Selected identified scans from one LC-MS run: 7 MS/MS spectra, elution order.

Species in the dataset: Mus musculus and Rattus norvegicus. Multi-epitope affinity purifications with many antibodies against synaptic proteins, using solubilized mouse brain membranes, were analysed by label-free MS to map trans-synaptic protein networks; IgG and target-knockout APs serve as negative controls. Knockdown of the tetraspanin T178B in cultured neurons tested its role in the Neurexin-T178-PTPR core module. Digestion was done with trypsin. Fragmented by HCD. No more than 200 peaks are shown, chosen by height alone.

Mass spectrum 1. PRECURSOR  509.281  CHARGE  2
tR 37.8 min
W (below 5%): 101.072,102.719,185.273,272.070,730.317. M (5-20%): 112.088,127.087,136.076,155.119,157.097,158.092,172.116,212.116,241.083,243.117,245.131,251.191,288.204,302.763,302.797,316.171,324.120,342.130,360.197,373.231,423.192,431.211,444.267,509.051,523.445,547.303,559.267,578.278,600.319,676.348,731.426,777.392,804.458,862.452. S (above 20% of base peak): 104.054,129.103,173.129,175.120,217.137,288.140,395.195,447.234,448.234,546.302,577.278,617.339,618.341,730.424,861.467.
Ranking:
1. GVMLAVSQGR | 99%
Molecular formula: C42H76N14O13S
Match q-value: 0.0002
Neutral mass: 1016.547 Da
Order not shown by the fragments: G1-V2, Q8-G9
What each peak is: imm Q (101.072), imm M (104.054), imm R-NH3 (112.088), a2+ (129.103), b2+ (157.097), y1-NH3+ (158.092), y1+ (175.120), ML-CO internal (217.137), ML internal (245.131), b3+ (288.140), MLA internal (316.171), y3+ (360.197), y4+ (447.234), y5+ (546.302), y5+ isotope (547.303), y6-NH3+ (600.319), y6+ (617.339), y6+ isotope (618.341), y7+ (730.424), y7+ isotope (731.426), y8+ (861.467)

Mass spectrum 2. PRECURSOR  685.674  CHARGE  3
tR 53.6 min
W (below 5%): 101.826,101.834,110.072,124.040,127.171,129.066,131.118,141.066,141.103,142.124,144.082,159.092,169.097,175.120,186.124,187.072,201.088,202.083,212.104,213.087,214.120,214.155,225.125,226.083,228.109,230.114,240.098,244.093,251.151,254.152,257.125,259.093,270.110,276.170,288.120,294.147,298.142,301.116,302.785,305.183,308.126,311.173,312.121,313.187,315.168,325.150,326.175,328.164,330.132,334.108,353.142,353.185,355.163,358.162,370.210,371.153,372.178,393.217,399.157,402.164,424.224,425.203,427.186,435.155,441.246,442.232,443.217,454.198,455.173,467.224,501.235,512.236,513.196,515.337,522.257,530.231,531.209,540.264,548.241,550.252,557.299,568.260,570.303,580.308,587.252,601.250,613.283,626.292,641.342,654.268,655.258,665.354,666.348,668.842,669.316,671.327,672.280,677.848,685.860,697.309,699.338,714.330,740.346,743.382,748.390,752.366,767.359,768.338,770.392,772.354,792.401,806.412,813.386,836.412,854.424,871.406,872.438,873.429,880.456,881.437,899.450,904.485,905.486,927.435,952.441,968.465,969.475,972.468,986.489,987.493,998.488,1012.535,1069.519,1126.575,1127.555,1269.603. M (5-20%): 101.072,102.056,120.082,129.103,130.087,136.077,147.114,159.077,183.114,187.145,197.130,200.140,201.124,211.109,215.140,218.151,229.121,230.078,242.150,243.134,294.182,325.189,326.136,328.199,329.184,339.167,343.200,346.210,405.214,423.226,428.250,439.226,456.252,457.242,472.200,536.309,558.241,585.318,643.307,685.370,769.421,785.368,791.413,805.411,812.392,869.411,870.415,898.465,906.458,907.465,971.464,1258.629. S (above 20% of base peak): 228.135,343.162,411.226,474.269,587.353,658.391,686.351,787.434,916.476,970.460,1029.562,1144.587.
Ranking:
1. LTQIETGENVTGM[Oxidation]ELEFK | 99%
Molecular formula: C88H143N21O33S
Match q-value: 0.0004
Neutral mass: 2054.000 Da
Order not shown by the fragments: L1-T2, I4-E8
What each peak is: imm Q (101.072), imm E (102.056), imm F (120.082), y1-H2O+ (129.103), y1-NH3+ (130.087), y1+ (147.114), a2+ (187.145), b2-H2O+ (197.130), b2+ (215.140), y2-H2O+ (276.170), y2+ (294.182), b3-H2O+ (325.189), b3-NH3+ (326.175), b3+ (343.200), y3-H2O+ (405.214), y3+ (423.226), y4+ (536.309), y5+ (665.354), y6-CH4SO+ (748.390), y7-CH4SO+ (805.411), y7-CH4SO+ isotope (806.412), y6+ (812.392), b8-H2O+ (854.424), y7+ (869.411), y7+ isotope (870.415), b8+ (872.438), y8-CH4SO+ (906.458), y8-CH4SO+ isotope (907.465), y8-H2O+ (952.441), b9-H2O+ (968.465), y8+ (970.460), y8+ isotope (971.464), y8+ 2nd isotope (972.468), b9+ (986.489), b9+ isotope (987.493), y9+ (1069.519)
Likely interfering peptide: LNDLEEALQQAK, charge 2, m/z 686.36; its peaks: y2+ (218.151), b2+ (228.135), b3+ (343.162), y3+ (346.210), y4+ (474.269), y5+ (587.353), y6+ (658.391), b6+ (714.330), b7+ (785.368), y7+ (787.434), y8+ (916.476), y9+ (1029.562), y10+ (1144.587), y11+ (1258.629)

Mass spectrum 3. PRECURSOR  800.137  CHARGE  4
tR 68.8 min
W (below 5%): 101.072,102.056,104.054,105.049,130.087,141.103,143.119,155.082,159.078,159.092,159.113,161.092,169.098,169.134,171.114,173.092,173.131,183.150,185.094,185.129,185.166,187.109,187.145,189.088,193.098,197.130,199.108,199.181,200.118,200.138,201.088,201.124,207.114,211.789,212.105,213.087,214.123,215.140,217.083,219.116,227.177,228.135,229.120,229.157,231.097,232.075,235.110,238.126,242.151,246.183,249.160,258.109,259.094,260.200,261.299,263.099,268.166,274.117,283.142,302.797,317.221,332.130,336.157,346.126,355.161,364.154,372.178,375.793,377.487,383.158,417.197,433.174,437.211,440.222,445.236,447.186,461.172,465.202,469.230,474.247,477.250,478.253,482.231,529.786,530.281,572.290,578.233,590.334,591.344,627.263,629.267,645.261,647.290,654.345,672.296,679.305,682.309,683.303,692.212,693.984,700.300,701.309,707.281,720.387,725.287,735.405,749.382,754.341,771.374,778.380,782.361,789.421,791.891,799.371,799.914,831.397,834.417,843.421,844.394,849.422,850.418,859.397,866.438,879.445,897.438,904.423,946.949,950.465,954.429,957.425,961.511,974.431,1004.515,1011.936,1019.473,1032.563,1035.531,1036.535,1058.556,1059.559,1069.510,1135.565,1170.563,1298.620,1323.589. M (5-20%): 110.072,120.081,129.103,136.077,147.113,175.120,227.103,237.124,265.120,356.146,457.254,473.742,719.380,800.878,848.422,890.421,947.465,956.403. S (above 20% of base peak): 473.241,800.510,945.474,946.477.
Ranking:
1. TYAEMEQTITLDHSEGFSVLPEELC[Carbamidomethyl]AVK | 90%
Molecular formula: C139H217N33O49S2
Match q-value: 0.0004
Neutral mass: 3196.519 Da
Order not shown by the fragments: T1-Y2, M5-E6, Q7-V19
What each peak is: imm Q (101.072), imm E (102.056), imm M (104.054), imm H (110.072), imm F (120.081), y1-H2O+ (129.103), y1-NH3+ (130.087), imm Y (136.077), AV-CO internal (143.119), y1+ (147.113), y3++ (159.113), SV-H2O internal (169.098), AV internal (171.114), AE-CO internal (173.092), SV internal (187.109), TI-CO internal (187.145), SE-CO internal (189.088), TI-H2O internal (197.130), PE-CO internal (199.108), AE internal (201.088), LD-CO internal (201.124), YA-CO internal (207.114), TI internal (215.140), SE internal (217.083), PE internal (227.103), LD internal (229.120), y2-NH3+ (229.157), EE-CO internal (231.097), C[Carbamidomethyl]A internal (232.075), YA internal (235.110), a2+ (237.124), a2+ isotope (238.126), y2+ (246.183), EQ internal (258.109), EE internal (259.094), b2+ (265.120), y3+ (317.221), AEM internal (332.130), b3+ (336.157), PEE internal (356.146), YAE internal (364.154), EEL internal (372.178), b4-H2O+ (447.186), AEME internal (461.172), b4+ (465.202), LPEE internal (469.230), y8++ (473.241), y8++ isotope (473.742), y8++ 2nd isotope (474.247), y4+ (477.250), y4+ isotope (478.253), y9++ (529.786), b5-H2O+ (578.233), y5+ (590.334), PEELC[Carbamidomethyl] internal (629.267), PEELC[Carbamidomethyl]A internal (700.300), PEELC[Carbamidomethyl]A internal isotope (701.309), b6-H2O+ (707.281), y6+ (719.380), y6+ isotope (720.387), b6+ (725.287), y7-NH3+ (831.397), y7+ (848.422), y7+ isotope (849.422), y7+ 2nd isotope (850.418), y8+ (945.474), y8+ isotope (946.477), b18-H2O++ (1011.936), y9+ (1058.556), y9+ isotope (1059.559)

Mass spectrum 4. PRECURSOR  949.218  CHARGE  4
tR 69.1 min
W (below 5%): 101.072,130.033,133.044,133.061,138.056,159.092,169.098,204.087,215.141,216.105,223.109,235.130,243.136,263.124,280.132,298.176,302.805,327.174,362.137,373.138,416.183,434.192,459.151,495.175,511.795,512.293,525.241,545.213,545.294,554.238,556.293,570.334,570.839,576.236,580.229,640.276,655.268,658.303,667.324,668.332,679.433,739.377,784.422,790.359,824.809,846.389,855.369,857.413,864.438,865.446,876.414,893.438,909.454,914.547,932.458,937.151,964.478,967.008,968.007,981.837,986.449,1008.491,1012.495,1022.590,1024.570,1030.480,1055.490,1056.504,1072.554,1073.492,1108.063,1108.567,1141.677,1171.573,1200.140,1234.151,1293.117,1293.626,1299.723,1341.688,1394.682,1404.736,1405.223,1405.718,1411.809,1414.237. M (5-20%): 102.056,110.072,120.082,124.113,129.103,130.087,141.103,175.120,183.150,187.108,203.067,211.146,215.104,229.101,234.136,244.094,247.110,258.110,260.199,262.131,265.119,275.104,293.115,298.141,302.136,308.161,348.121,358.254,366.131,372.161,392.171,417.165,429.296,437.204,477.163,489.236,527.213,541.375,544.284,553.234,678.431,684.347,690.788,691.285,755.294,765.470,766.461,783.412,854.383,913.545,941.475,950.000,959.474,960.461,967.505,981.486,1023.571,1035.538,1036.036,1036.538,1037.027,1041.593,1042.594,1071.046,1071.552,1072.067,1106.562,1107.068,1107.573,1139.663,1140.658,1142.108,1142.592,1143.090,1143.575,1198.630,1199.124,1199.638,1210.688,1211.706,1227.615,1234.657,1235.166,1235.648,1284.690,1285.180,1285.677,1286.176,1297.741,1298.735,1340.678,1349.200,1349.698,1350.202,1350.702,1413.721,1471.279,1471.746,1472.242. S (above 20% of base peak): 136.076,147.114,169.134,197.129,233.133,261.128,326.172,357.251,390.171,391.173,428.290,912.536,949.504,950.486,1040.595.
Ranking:
1. M[Oxidation]LEYSDVDQETALAAAHGFTGC[Carbamidomethyl]LSAVQFSHIAPLK | 99%
Molecular formula: C167H257N43O54S2
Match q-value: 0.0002
Neutral mass: 3792.843 Da
Order not shown by the fragments: M1-L2, V7-Q9, G18-L23
What each peak is: imm Q (101.072), imm E (102.056), imm H (110.072), imm F (120.082), y1-H2O+ (129.103), y1-NH3+ (130.087), imm C(cam) (133.044), imm Y (136.076), AP-CO internal (141.103), y1+ (147.114), AP internal (169.098), PL-CO internal (183.150), DV-CO internal (187.108), b2-CH4SO+ (197.129), SD internal (203.067), PL internal (211.146), DV internal (215.104), LE-CO internal (215.141), a2+ (233.133), a2+ isotope (234.136), LE internal (243.136), DQ internal (244.094), QE internal (258.110), y2+ (260.199), b2+ (261.128), b2+ isotope (262.131), EY-CO internal (265.119), EY-H2O internal (275.104), EY internal (293.115), SDV internal (302.136), b3-CH4SO+ (326.172), b3-CH4SO+ isotope (327.174), YSD-H2O internal (348.121), y3+ (357.251), y3+ isotope (358.254), YSD internal (366.131), b3-H2O+ (372.161), DQE internal (373.138), b3+ (390.171), b3+ isotope (391.173), SDVD internal (417.165), y4+ (428.290), y4+ isotope (429.296), b4-CH4SO+ (489.236), EYSD internal (495.175), y9-H2O++ (511.795), y9-NH3++ (512.293), a4+ (525.241), y5+ (541.375), b4+ (553.234), b4+ isotope (554.238), y10++ (570.334), y10++ isotope (570.839), b5+ (640.276), y6+ (678.431), y6+ isotope (679.433), b6+ (755.294), y7+ (765.470), y8+ (912.536), y8+ isotope (913.545), y8+ 2nd isotope (914.547), y18++ (967.008), y18++ isotope (967.505), y18++ 2nd isotope (968.007), y9-H2O+ (1022.590), y9-NH3+ (1023.571), y9-NH3+ isotope (1024.570), y19++ (1035.538), y19++ isotope (1036.036), y19++ 2nd isotope (1036.538), y9+ (1040.595), y9+ isotope (1041.593), y9+ 2nd isotope (1042.594), y20++ (1071.046), y20++ isotope (1071.552), y21++ (1106.562), y21++ isotope (1107.068), y21++ 2nd isotope (1107.573), y10+ (1139.663), y10+ isotope (1140.658), y22++ (1142.108), y23++ (1198.630), y23++ isotope (1199.124), y11+ (1210.688), y24++ (1234.151), y24++ isotope (1234.657), y24++ 2nd isotope (1235.166), y25++ (1284.690), y12+ (1297.741), y12+ isotope (1298.735), y26-NH3++ (1340.678), y26++ (1349.200), y26++ isotope (1349.698), y26++ 2nd isotope (1350.202), y26++ 3rd isotope (1350.702), y27-NH3++ (1404.736)

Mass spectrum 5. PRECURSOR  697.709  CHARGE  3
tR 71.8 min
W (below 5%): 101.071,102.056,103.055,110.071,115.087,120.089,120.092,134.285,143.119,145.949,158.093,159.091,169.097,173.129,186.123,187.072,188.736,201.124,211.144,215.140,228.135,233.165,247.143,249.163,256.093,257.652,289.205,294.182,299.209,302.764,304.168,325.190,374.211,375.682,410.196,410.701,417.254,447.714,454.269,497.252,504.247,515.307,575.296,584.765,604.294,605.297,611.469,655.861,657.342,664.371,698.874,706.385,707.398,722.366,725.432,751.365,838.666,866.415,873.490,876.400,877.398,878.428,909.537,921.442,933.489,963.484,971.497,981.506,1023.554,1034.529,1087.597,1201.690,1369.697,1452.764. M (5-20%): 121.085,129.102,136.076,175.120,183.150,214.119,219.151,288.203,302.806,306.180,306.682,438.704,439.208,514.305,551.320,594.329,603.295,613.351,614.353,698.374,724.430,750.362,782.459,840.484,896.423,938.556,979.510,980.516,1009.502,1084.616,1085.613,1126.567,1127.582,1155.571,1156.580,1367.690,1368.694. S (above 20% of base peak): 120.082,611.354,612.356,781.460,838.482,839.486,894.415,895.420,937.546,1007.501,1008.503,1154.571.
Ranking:
1. RDMTVFSGLFVGGLPPELR | 99%
Molecular formula: C95H151N25O26S
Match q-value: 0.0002
Neutral mass: 2090.105 Da
Order not shown by the fragments: R1-V5, S7-G8
What each peak is: imm E (102.056), imm F (120.082), imm F isotope (121.085), y1-NH3+ (158.093), TV-CO internal (173.129), y1+ (175.120), LP-CO internal (183.150), TV internal (201.124), LP internal (211.144), VGG internal (214.119), VF-CO internal (219.151), GGL internal (228.135), VF internal (247.143), y4++ (257.652), y2+ (288.203), y2+ isotope (289.205), FVG internal (304.168), y5++ (306.180), y5++ isotope (306.682), GGLP internal (325.190), b6++ (375.682), b7-H2O++ (410.196), b7-H2O++ isotope (410.701), y3+ (417.254), b8-H2O++ (438.704), b8-H2O++ isotope (439.208), b8++ (447.714), b9++ (504.247), y4+ (514.305), y4+ isotope (515.307), a5+ (575.296), y5-NH3+ (594.329), b5+ (603.295), b5+ isotope (604.294), b5+ 2nd isotope (605.297), y5+ (611.354), y5+ isotope (612.356), a6+ (722.366), y6+ (724.430), y6+ isotope (725.432), b6+ (750.362), b6+ isotope (751.365), y7+ (781.460), y7+ isotope (782.459), y8+ (838.482), y8+ isotope (839.486), y8+ 2nd isotope (840.484), a8+ (866.415), b8-H2O+ (876.400), b8-H2O+ isotope (877.398), b8+ (894.415), b8+ isotope (895.420), b8+ 2nd isotope (896.423), y9+ (937.546), y9+ isotope (938.556), a9+ (979.510), a9+ isotope (980.516), b9+ (1007.501), b9+ isotope (1008.503), b9+ 2nd isotope (1009.502), y10+ (1084.616), y10+ isotope (1085.613), a10+ (1126.567), b10+ (1154.571), b10+ isotope (1155.571), b10+ 2nd isotope (1156.580), b13+ (1367.690), b13+ isotope (1368.694), b13+ 2nd isotope (1369.697)

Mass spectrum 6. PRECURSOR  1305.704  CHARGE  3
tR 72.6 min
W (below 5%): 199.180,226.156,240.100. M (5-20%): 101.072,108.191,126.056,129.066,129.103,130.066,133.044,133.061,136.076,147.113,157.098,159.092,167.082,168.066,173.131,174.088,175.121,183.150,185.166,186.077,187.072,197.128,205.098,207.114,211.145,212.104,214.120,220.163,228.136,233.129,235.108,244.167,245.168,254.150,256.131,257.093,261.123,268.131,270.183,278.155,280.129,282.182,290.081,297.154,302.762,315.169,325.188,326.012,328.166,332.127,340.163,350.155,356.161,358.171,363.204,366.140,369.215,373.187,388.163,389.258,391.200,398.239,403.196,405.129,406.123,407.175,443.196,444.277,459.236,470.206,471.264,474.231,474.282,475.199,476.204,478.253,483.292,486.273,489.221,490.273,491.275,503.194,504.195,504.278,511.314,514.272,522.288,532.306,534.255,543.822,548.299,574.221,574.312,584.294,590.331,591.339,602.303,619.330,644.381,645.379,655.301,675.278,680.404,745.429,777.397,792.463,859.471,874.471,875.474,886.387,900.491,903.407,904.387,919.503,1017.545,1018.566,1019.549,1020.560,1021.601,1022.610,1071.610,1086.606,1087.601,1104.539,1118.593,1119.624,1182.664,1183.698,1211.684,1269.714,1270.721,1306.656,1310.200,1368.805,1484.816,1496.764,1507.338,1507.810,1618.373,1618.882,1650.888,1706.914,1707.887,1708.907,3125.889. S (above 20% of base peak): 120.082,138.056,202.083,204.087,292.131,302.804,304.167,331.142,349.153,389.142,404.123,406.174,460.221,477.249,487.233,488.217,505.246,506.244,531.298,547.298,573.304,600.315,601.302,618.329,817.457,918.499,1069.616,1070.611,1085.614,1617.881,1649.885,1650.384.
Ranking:
1. NSFGVIPSTPLAIHTPLM[Oxidation]PNQSIDVSLPLNTLGPVMK | 90%
Molecular formula: C176H288N44O52S2
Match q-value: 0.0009
Neutral mass: 3914.090 Da
Order not shown by the fragments: N1-S2, P7-D24, S26-L27, P28-L29, P34-V35
What each peak is: imm Q (101.072), imm F (120.082), y1-H2O+ (129.103), y1+ (147.113), a2+ (174.088), b2+ (202.083), GPV internal (254.150), y2-NH3+ (261.123), GVI internal (270.183), y2+ (278.155), PLA internal (282.182), SFG internal (292.131), FGV internal (304.167), PLN internal (325.188), b3-H2O+ (331.142), b3-NH3+ (332.127), PNQ internal (340.163), b3+ (349.153), b3+ isotope (350.155), TLGP internal (369.215), b4-H2O+ (388.163), b4-NH3+ (389.142), SFGV internal (391.200), b4+ (406.174), b4+ isotope (407.175), y4+ (474.282), a5+ (477.249), a5+ isotope (478.253), b5-H2O+ (487.233), b5-NH3+ (488.217), b5-NH3+ isotope (489.221), b5+ (505.246), b5+ isotope (506.244), y5-NH3+ (514.272), y5+ (531.298), y5+ isotope (532.306), a6+ (590.331), a6+ isotope (591.339), b6-H2O+ (600.315), b6-NH3+ (601.302), b6-NH3+ isotope (602.303), b6+ (618.329), b6+ isotope (619.330), y6+ (644.381), y6+ isotope (645.379), y7+ (745.429), y8+ (859.471), y10+ (1069.616), y10+ isotope (1070.611), y10+ 2nd isotope (1071.610), y12+ (1269.714), y12+ isotope (1270.721), y13+ (1368.805)

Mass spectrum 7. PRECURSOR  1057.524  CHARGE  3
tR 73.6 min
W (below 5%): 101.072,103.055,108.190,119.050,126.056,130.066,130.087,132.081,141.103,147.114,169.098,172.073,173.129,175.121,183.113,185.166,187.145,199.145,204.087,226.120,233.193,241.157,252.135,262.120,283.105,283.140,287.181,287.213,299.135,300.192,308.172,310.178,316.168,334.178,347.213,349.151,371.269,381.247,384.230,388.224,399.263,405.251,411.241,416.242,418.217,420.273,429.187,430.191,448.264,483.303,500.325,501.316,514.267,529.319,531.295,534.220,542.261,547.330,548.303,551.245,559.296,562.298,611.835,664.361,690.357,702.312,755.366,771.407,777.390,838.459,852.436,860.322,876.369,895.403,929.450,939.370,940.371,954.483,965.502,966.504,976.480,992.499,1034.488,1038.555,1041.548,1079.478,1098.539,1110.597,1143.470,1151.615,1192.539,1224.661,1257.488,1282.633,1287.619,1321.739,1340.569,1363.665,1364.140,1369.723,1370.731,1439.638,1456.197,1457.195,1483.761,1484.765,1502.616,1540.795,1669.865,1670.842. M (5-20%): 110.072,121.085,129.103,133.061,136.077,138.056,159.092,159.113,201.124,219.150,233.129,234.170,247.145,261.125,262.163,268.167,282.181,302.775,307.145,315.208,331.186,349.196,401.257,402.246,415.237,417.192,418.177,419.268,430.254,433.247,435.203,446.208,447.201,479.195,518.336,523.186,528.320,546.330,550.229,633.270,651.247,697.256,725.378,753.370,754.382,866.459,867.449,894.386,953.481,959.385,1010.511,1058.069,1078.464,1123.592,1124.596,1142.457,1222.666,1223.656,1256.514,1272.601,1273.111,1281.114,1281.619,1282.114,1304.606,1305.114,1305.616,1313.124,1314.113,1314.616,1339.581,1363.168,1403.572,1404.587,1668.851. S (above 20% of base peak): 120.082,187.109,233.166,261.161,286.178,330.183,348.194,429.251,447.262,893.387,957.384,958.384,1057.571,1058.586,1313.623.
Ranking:
1. FISVVPSNFIGHLSGLVFNGQPYM[Oxidation]DQC[Carbamidomethyl]K | 99%
Molecular formula: C144H216N36O41S2
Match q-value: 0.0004
Neutral mass: 3169.550 Da
Order not shown by the fragments: F1-I2, P6-V17, G20-Q21
What each peak is: imm Q (101.072), imm H (110.072), imm F (120.082), imm F isotope (121.085), y1-H2O+ (129.103), y1-NH3+ (130.087), imm Y (136.077), y1+ (147.114), SV-CO internal (159.113), SV-H2O internal (169.098), NG internal (172.073), IS-CO internal (173.129), IS-H2O internal (183.113), SV internal (187.109), VV internal (199.145), IS internal (201.124), VF-CO internal (219.150), QP internal (226.120), PY-CO internal (233.129), a2+ (233.166), a2+ isotope (234.170), VF internal (247.145), PY internal (261.125), b2+ (261.161), NF internal (262.120), b2+ isotope (262.163), SVV-H2O internal (268.167), ISV-H2O internal (282.181), GQP internal (283.140), SVV internal (286.178), SVV internal isotope (287.181), PSN internal (299.135), ISV internal (300.192), y2+ (307.145), IGH internal (308.172), b3-H2O+ (330.183), b3-H2O+ isotope (331.186), b3+ (348.194), SNF internal (349.151), b3+ isotope (349.196), ISVV internal (399.263), y3-H2O+ (417.192), y3-NH3+ (418.177), a4+ (419.268), a4+ isotope (420.273), b4-H2O+ (429.251), b4-H2O+ isotope (430.254), y3+ (435.203), PSNF internal (446.208), FNGQ internal (447.201), b4+ (447.262), b4+ isotope (448.264), y7++ (479.195), a5+ (518.336), PYM[Oxidation]D internal (523.186), b5-H2O+ (528.320), b5-H2O+ isotope (529.319), y8-H2O++ (534.220), b5+ (546.330), b5+ isotope (547.330), y4+ (550.229), y5-CH4SO+ (633.270), PYM[Oxidation]DQ internal (651.247), y5+ (697.256), y6+ (860.322), y7-CH4SO+ (893.387), y7-CH4SO+ isotope (894.386), y7-H2O+ (939.370), y7-H2O+ isotope (940.371), y7+ (957.384), y7+ isotope (958.384), y7+ 2nd isotope (959.385), y9-CH4SO+ (1078.464), y9+ (1142.457), y10+ (1256.514), y23-CH4SO++ (1281.114), y23-CH4SO++ isotope (1281.619), y23-CH4SO++ 2nd isotope (1282.114), y23-NH3++ (1304.606), y23-NH3++ isotope (1305.114), y23-NH3++ 2nd isotope (1305.616), y23++ (1313.124), y23++ isotope (1313.623), y11-CH4SO+ (1339.581), y11+ (1403.572), y11+ isotope (1404.587)